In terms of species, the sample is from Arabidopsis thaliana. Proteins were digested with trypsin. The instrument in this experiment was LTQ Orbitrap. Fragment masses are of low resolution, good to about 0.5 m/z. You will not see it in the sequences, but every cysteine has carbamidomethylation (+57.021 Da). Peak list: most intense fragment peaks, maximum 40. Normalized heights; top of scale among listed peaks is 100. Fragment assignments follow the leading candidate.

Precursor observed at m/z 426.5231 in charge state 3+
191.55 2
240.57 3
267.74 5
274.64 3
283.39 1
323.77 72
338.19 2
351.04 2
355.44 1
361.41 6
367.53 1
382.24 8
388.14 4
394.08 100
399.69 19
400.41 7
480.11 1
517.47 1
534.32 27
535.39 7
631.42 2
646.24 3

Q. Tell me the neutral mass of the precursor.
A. A neutral mass of 1276.547 Da follows from (m/z − 1.00728) × 3.

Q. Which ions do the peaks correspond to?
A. y4^2+ at 267.74, b5-H3PO4^2+ at 323.77, b3-H3PO4 at 382.24, parent-H3PO4^3+ at 394.08, y6^2+ at 399.69, y4 at 534.32, y4 isotope at 535.39, b5-H3PO4 at 646.24

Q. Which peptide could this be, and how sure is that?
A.
  RRS(ph)PS(ph)PVYR, almost certain

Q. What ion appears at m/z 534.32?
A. m/z 534.32 is assigned as y4, that is, the last 4 residues (PVYR), charge 1+.

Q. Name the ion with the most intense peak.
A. The ion observed at m/z 394.08 is parent-H3PO4^3+. It represents the whole peptide after loss of phosphoric acid.

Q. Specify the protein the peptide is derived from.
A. Serine/arginine-rich splicing factor RS31A (RS31A, Q9ZPX8), residues 181 to 189 (not unique: other genes encoding it, 3).

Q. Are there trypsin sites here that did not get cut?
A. Yes, 2; the enzyme did not cut after R1 and R2.